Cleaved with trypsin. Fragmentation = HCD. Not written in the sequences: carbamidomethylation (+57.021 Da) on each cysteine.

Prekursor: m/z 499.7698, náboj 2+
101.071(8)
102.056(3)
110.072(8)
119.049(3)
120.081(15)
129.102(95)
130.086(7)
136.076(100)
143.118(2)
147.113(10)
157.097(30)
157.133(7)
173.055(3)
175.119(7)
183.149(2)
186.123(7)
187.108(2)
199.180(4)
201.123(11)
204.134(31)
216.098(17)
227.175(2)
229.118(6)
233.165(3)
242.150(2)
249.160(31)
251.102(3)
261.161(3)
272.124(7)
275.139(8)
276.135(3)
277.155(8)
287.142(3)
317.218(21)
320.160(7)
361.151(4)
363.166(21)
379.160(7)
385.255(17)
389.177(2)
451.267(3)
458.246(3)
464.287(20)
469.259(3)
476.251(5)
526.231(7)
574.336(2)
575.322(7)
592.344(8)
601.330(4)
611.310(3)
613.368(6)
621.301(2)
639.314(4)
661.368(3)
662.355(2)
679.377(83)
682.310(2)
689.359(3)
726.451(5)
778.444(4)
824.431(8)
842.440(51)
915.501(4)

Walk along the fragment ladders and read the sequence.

Precursor: m/z 499.7698; charge: 2+; neutral mass: 997.525 Da.

y series, C-terminal end first, starting from the mass of water plus a proton (19.018):
y1 147.113: +128.095 = K
y2 204.134: +57.021 = G
y3 317.218: +113.084 = L/I
y4 464.287: +147.069 = F
y5 592.344: +128.057 = Q
y6 679.377: +87.033 = S
y7 842.440: +163.063 = Y
Last y ion to MH+: 156.09 = a gap, perhaps R, or G + V

b-ion series, N-terminus onward, starting at 1.007 (a proton):
b 157.097: +156.090 = a gap, perhaps R, or G + V
b 320.160: +163.063 = Y

Combined: {156.090}YSQFLGK. These steps give only the mass of each gap. L = Leu or Ile.

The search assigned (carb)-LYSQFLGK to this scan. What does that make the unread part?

(carb)-L weighs 156.090, for the gap of 156.090.
Whole peptide: calculated 997.523 Da, measured 997.525.

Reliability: 99%
Identified fragments:
| m/z | ion |
|---|---|
| 136.076 | imm. Y |
| 129.102 | a1 |
| 679.377 | y6 |
| 842.440 | y7 |
| 204.134 | y2 |
| 157.097 | b1 |
| 363.166 | SQF internal |
| 317.218 | y3 |
| 464.287 | y4 |
| 216.098 | SQ internal |
| 120.081 | imm. F |
| 147.113 | y1 |
| 101.071 | imm. Q |
| 824.431 | y7-H2O |
| 592.344 | y5 |
| 526.231 | YSQF internal |
| 130.086 | y1-NH3 |
| 575.322 | y5-NH3 |
| 379.160 | YSQ internal |
| 186.123 | y2-H2O |
| 320.160 | b2 |
| 476.251 | SQFL internal |
| 361.151 | YSQ-H2O internal |
| 233.165 | FL-CO internal |
| 276.135 | QF internal |
| 661.368 | y6-H2O |
| 251.102 | YS internal |
| 261.161 | FL internal |
| 662.355 | y6-NH3 |
| 187.108 | y2-NH3 |
| 389.177 | b3-H2O |